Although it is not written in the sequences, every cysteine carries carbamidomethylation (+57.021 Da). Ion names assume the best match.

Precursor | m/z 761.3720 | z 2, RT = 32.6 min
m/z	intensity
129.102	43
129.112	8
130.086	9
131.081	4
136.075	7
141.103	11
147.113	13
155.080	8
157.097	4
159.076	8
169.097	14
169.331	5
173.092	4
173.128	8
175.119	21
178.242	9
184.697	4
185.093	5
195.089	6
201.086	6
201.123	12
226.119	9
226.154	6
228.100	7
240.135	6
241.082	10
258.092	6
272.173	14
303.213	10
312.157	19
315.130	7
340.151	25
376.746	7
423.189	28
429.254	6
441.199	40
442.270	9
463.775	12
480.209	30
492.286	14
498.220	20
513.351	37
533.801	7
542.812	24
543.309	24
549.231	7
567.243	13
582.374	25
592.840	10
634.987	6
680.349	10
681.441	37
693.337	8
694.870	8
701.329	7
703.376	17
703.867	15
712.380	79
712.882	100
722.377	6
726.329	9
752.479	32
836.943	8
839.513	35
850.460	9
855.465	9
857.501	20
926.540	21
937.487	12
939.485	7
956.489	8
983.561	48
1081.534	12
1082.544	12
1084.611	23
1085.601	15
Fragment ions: y1 147.113, y2 303.213, y4 513.351, y5 680.349, y7 850.460, y8 937.487, y10 1081.534, b2 241.082, b3 340.151, b4 441.199, b5 498.220, y1-H2O 129.102, y1-NH3 130.086, y5-H3PO4 582.374, y6-H3PO4 681.441, y7-H3PO4 752.479, y7-H3PO4(2+) 376.746, y8-H3PO4 839.513, y9-H3PO4 926.540, y9-H3PO4(2+) 463.775, y10-H3PO4 983.561, y10-H3PO4(2+) 492.286, y11-H3PO4 1084.611, y11-H3PO4(2+) 542.812, b4-H2O 423.189, b5-H2O 480.209, b6-H2O 567.243, a3 312.157, precursor-H3PO4(2+) 712.380, internal TG-CO 131.081, internal TG 159.076, internal VT-CO 173.128, internal VT 201.123, immonium R 129.112, y11-H3PO4(2+) 13C 543.309, precursor-H3PO4(2+) 13C 712.882, y10 13C 1082.544
Leading candidate: (pyro)-QEVTGSSAVS(ph)PIRK, 99%
Molecular formula: C61H105N18O25P; Cleavages seen: 10 of 13; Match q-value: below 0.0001

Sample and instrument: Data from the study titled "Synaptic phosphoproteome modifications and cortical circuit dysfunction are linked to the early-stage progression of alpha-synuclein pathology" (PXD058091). Taxon: Mus musculus. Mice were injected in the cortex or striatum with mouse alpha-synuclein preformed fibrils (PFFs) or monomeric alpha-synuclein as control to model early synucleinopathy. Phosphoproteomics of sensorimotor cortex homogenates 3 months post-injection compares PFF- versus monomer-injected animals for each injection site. Proteolytic enzyme: trypsin. Acquired on Orbitrap Fusion Lumos with HCD.